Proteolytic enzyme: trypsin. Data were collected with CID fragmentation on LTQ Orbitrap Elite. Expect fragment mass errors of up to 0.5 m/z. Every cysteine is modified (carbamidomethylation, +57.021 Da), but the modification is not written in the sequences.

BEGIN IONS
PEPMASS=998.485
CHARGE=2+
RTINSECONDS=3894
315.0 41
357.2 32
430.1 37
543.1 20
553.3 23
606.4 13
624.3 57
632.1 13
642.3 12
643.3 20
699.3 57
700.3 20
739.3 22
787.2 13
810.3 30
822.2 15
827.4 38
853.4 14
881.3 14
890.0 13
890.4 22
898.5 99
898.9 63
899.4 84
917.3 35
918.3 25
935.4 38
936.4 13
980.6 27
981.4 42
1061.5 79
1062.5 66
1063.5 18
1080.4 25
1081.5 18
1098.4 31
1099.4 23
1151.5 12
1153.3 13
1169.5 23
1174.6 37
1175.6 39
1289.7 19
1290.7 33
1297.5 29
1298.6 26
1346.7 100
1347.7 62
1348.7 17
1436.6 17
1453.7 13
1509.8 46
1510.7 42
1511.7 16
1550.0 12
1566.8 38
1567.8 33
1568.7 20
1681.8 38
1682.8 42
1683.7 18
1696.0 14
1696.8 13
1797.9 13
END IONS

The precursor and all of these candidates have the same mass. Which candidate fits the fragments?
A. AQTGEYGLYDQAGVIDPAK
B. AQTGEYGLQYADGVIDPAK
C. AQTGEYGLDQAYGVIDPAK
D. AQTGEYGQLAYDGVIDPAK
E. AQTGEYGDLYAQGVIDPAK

E = AQTGEYGDLYAQGVIDPAK.

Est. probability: 0.99
Ions assigned:
315.0	y3
430.1	y4
543.1	y5
632.1	b6-18
642.3	y6
699.3	y7
700.3	y7 13C
810.3	y8-17
822.2	b8
827.4	y8
898.5	y9
898.9	y17^2+
917.3	b9-18
918.3	b9-18 13C
935.4	b9
936.4	b9 13C
1061.5	y10
1062.5	y10 13C
1080.4	b10-18
1098.4	b10
1099.4	b10 13C
1151.5	b11-18
1169.5	b11
1174.6	y11
1289.7	y12
1297.5	b12
1298.6	b12 13C
1346.7	y13
1347.7	y13 13C
1436.6	b14-17
1453.7	b14
1509.8	y14
1510.7	y14 13C
1566.8	b15
1567.8	b15 13C
1681.8	b16
1682.8	b16 13C
1696.0	y16
1696.8	y16 13C